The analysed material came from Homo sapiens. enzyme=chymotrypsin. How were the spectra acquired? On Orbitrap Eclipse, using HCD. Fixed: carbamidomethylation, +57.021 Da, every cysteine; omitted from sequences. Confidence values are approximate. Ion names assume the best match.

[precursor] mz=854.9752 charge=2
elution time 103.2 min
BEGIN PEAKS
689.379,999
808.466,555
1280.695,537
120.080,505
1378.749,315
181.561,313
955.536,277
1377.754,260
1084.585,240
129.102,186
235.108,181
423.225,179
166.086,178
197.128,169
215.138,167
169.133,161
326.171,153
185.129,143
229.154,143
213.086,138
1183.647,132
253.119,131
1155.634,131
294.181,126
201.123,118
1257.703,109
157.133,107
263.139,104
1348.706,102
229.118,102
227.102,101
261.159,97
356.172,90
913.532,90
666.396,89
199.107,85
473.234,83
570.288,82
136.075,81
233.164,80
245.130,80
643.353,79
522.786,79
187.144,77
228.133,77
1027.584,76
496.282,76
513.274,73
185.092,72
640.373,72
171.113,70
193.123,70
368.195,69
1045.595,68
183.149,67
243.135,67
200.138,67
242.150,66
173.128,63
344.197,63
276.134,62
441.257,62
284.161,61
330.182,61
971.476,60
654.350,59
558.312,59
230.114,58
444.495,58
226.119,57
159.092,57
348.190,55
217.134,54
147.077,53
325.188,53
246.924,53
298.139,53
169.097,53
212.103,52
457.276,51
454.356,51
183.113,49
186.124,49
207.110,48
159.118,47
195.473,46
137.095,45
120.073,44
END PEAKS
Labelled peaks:
m/z 229.154: y2
m/z 640.373: y6
m/z 808.466: y8
m/z 955.536: y9
m/z 1084.585: y10
m/z 1183.647: y11
m/z 1280.695: y12
m/z 1377.754: y13
m/z 689.379: y13++
m/z 185.129: b2
m/z 157.133: a2
m/z 294.181: int. PPV
m/z 326.171: int. PVE
m/z 423.225: int. PPVE
m/z 570.288: int. PPVEF
m/z 120.080: imm. F
m/z 1378.749: y13 13C
Candidate: ALFPPVEFPAPRGTPL
Conf.: 0.99
Close rivals: none
Modifications: none
Elemental formula: C83H125N19O20
Monoisotopic mass: 1707.9348 Da
Mass error: +0.6 ppm
Backbone bonds with an ion: 9 of 15
Source protein: Fatty acid synthase (FASN, P49327)
Protein's organism: Homo sapiens
Neutral mass: 1707.936 Da
Residues the ladder does not order: A1-L2, P9-A10, P11-T14, P15-L16